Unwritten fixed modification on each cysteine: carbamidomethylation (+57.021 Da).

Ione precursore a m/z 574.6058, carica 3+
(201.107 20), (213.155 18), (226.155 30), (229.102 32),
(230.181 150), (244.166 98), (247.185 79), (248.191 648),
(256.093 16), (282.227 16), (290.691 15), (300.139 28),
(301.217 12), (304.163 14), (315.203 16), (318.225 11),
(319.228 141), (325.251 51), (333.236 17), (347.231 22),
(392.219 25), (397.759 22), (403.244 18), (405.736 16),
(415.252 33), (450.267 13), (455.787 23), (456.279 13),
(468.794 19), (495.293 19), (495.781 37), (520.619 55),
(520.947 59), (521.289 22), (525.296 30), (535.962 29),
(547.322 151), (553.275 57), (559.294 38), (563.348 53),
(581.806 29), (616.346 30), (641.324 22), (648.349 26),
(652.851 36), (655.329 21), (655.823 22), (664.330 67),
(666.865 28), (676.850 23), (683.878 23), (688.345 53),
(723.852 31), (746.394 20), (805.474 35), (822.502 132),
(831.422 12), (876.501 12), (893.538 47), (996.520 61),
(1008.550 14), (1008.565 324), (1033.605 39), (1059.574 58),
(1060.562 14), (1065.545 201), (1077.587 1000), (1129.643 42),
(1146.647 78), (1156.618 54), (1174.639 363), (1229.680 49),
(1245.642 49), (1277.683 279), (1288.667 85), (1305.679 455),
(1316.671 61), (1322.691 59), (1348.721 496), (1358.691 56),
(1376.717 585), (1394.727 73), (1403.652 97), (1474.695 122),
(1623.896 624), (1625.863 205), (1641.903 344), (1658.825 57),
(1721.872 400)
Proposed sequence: RRPSALEADS[Phospho]PM[Oxidation]APK
P(correct): 90%
Formula: C68H117N22O26PS; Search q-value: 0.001; From protein: Kinesin-like protein KIF18B (KIF18B, Q86Y91); Organism: Homo sapiens
Peak assignments:
ion	m/z
y2-H2O	226.155
y2	244.166
y3	315.203
b7++	405.736
y5-CH4SO	495.293
precursor-CH4SO+++	553.275
y5	559.294
b11-H3PO4++	581.806
b12-H3PO4++	655.329
b9	996.520
b10-H3PO4	1065.545

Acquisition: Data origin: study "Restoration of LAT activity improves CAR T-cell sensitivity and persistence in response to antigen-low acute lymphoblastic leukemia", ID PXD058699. Species: Homo sapiens. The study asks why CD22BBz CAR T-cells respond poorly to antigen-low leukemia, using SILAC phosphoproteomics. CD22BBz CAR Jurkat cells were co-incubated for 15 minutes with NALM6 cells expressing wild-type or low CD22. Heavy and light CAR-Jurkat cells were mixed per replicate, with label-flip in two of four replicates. The protease used was trypsin. MS instrument: Q Exactive HF-X. Fragment m/z values are singly charged equivalents where a charge could be assigned, and as recorded otherwise.